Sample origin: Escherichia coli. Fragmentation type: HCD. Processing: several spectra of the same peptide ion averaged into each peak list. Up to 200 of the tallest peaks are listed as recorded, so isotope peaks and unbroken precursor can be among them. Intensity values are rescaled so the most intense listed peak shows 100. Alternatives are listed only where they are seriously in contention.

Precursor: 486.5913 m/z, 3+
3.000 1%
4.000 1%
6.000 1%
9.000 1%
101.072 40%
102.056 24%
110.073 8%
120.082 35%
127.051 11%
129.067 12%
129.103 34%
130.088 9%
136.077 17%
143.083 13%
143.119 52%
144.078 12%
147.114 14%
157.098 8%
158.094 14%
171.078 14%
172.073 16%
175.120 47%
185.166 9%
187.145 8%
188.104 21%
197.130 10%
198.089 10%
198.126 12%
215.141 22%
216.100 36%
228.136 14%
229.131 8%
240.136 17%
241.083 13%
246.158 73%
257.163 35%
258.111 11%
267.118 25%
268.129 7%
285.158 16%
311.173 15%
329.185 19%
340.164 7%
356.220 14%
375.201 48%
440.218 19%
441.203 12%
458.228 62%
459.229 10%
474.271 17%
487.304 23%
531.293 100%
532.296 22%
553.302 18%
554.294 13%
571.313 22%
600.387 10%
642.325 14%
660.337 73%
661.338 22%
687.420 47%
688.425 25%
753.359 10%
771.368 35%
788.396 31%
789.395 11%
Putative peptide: NTLEIVQEGVEAR
Estimated confidence: 99%
Calculated monoisotopic mass: 1456.7522 Da
Intensity explained: 66%
Source protein: Nitrite reductase (NADH) large subunit (nirB, P08201)
Residues: 209-221
Protein's organism: Escherichia coli
Labelled peaks:
- y1+, 175.120
- y2+, 246.158
- y3+, 375.201
- y3++, 188.104
- y4+, 474.271
- y5+, 531.293
- y6+, 660.337
- y7+, 788.396
- b2+, 216.100
- b3+, 329.185
- b4+, 458.228
- b5+, 571.313
- y1-NH3+, 158.094
- y2-NH3+, 229.131
- y6-H2O+, 642.325
- y7-NH3+, 771.368
- b2-H2O+, 198.089
- b3-H2O+, 311.173
- b4-H2O+, 440.218
- b4-NH3+, 441.203
- b5-H2O+, 553.302
- internal-GV-CO, 129.103
- internal-GV, 157.098
- internal-TL-CO, 187.145
- internal-TL-H2O, 197.130
- internal-TL, 215.141
- internal-VQ, 228.136
- internal-QE, 258.111
- internal-LEI, 356.220
- imm Q, 101.072
- imm E, 102.056
- b4+ M+1, 459.229
- y5+ M+1, 532.296
- y6+ M+1, 661.338
- y7+ M+1, 789.395